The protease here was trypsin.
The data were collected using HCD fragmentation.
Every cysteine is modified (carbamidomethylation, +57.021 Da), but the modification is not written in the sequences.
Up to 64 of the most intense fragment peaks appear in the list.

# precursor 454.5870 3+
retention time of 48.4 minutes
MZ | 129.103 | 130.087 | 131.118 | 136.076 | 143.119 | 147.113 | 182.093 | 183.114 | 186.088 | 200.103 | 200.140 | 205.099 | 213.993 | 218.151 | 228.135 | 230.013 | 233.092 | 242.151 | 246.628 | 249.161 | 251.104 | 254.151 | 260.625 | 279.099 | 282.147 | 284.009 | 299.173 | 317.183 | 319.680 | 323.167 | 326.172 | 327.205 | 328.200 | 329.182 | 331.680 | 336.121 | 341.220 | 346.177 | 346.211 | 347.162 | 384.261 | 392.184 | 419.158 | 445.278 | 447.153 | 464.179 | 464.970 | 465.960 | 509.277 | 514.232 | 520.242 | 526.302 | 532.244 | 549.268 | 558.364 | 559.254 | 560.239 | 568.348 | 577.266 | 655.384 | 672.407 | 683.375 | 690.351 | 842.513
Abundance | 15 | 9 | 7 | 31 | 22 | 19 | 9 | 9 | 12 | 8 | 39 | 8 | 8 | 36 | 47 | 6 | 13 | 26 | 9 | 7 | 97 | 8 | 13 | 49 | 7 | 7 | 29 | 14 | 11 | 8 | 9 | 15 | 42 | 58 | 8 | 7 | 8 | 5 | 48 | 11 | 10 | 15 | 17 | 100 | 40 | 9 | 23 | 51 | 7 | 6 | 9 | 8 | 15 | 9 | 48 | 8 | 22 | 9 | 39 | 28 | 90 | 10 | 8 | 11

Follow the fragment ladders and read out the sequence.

The precursor is at m/z 454.5870, its charge is 3+, and its neutral mass is 1360.739 Da.

y-ion series, C-terminus onward, starting at 19.018 (water plus a proton):
y1 147.113: +128.095 = K
y2 218.151: +71.038 = A
y3 346.211: +128.060 = Q
y4 445.278: +99.067 = V
y5 558.364: +113.086 = L/I
y6 672.407: +114.043 = N
y8 842.513: +170.106 = a mass that would fit A + V, or G + L/I
Spacing between the final y ion and MH+: 519.23 = a gap, not read here

b series from the N-terminal end, starting value H+ (1.007):
b2 279.099: +278.092 = a mass that would fit D + Y, or F + M, or M + M(+15.99)
b3 392.184: +113.085 = L/I
b4 520.242: +128.058 = Q
b5 577.266: +57.024 = G
b6 690.351: +113.085 = L/I

That gives [278.092 Da]LQGLNLVQAK; these steps do not settle the rest. Read L as L or I.

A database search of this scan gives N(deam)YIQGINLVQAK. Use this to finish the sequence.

278.092 = N(deam)Y (calculated 278.090)
Whole peptide: calculated 1360.735 Da, measured 1360.739.

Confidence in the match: 99%
Fragment matches: y1 (147.113); y2 (218.151); y3 (346.211); y4 (445.278); y5 (558.364); y6 (672.407); y8 (842.513); b2 (279.099); b3 (392.184); b4 (520.242); b5 (577.266); b6 (690.351); y1-H2O (129.103); y1-NH3 (130.087); y2-H2O (200.140); y3-H2O (328.200); y3-NH3 (329.182); y6-NH3 (655.384); b5-H2O (559.254); b5-NH3 (560.239); a2 (251.104); a5 (549.268); QG internal (186.088); QA internal (200.103); IN internal (228.135); IQ internal (242.151); IQG internal (299.173); NLV internal (327.205); INL internal (341.220); immonium Y (136.076)